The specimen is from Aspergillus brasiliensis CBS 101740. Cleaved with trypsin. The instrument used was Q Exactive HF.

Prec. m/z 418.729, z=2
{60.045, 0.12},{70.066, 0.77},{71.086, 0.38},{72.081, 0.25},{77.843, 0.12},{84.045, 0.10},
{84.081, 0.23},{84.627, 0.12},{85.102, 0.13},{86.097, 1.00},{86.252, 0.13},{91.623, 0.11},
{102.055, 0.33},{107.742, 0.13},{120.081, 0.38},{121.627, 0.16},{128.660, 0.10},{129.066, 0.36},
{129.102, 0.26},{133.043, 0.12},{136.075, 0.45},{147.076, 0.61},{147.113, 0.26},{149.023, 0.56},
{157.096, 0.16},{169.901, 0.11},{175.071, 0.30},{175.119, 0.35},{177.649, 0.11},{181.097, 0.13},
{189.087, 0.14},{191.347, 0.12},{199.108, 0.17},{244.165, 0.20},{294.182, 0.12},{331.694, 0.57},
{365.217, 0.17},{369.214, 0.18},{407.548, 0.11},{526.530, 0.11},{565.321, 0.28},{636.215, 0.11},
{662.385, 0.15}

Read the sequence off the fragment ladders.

The precursor's neutral mass is 835.443 Da, given m/z 418.729 and charge 2+.

For the y series, read from the C-terminus and start from water plus a proton (19.018):
y1 147.113: +128.095 = K
y2 294.182: +147.069 = F
y3 365.217: +71.035 = A
y? 662.385: +297.168 = an unresolved gap
Step from the last y ion to MH+: 174.07 = a gap consistent with S + S

So far the sequence reads [gap 174.07][gap 297.168]AFK, with masses in place of the unread parts.

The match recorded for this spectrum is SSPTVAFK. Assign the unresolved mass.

SS weighs 174.064, for the gap of 174.07.
PTV weighs 297.169, for the gap of 297.168.
Peptide mass: 835.444 Da (calculated).

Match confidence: 90%
What each peak is: [(60.045, "a1+"), (70.066, "immonium P"), (72.081, "immonium V"), (84.081, "immonium K-NH3"), (120.081, "immonium F"), (129.102, "y1-H2O+"), (147.076, "a2+"), (147.113, "y1+"), (175.071, "b2+"), (294.182, "y2+"), (331.694, "y6++"), (365.217, "y3+"), (369.214, "internal PTVA"), (662.385, "y6+")]